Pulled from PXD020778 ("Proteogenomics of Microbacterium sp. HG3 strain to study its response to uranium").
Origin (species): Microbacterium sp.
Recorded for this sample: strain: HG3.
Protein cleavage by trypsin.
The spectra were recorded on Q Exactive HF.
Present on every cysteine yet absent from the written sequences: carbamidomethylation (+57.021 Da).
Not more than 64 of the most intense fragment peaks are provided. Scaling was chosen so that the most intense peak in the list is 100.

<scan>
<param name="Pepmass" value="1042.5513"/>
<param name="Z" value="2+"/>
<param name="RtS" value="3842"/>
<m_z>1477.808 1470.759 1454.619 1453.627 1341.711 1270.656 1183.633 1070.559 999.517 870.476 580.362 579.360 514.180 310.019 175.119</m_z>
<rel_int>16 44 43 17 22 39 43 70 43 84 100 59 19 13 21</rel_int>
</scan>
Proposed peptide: AVAATTVEASLAEPTANGLAAR (confidence 90%)
Modified residues: none
Formula: C88H150N26O32
Monoisotopic mass: 2083.0909 Da
Mass error: -1.4 ppm
Intensity explained: 58%
Bonds covered: 8 of 21
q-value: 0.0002
Protein match: Flagellar hook-associated protein 1 (flgK, A0AAD3ZXY3)
Location: 96-117
Precursor neutral mass: 2083.088 Da
Peak identities: 175.119 y1, 870.476 y9, 999.517 y10, 1070.559 y11, 1183.633 y12, 1270.656 y13, 1341.711 y14, 1470.759 y15